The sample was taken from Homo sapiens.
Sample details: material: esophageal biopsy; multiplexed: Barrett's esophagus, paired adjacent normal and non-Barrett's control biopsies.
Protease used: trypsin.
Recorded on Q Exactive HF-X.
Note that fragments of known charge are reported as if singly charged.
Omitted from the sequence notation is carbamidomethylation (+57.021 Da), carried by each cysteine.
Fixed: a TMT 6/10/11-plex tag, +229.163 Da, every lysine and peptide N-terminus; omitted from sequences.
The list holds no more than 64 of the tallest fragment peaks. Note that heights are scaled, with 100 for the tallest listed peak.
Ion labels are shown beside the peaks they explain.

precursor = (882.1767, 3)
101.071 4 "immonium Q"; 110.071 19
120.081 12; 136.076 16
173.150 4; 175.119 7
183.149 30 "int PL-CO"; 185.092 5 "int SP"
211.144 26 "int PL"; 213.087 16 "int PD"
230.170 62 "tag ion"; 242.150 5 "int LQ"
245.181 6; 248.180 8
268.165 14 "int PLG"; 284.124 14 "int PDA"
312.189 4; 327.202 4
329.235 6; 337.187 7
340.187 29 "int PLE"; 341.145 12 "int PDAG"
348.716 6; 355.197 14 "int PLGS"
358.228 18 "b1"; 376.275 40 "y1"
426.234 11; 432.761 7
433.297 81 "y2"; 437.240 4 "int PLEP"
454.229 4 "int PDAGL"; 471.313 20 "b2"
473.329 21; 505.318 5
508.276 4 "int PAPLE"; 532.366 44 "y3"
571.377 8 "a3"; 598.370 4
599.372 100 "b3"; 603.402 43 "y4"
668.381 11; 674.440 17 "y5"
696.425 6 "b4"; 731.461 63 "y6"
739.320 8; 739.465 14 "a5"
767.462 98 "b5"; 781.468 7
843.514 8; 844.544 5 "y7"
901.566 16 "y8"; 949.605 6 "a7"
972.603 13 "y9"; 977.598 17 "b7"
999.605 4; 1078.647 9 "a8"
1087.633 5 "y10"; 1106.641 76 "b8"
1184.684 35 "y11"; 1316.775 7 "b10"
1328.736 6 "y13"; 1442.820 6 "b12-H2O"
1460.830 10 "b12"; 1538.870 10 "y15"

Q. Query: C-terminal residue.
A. K = lysine.

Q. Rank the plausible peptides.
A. {"QLQPAPLEPLGSPDAGLGAAVGK": "99%"}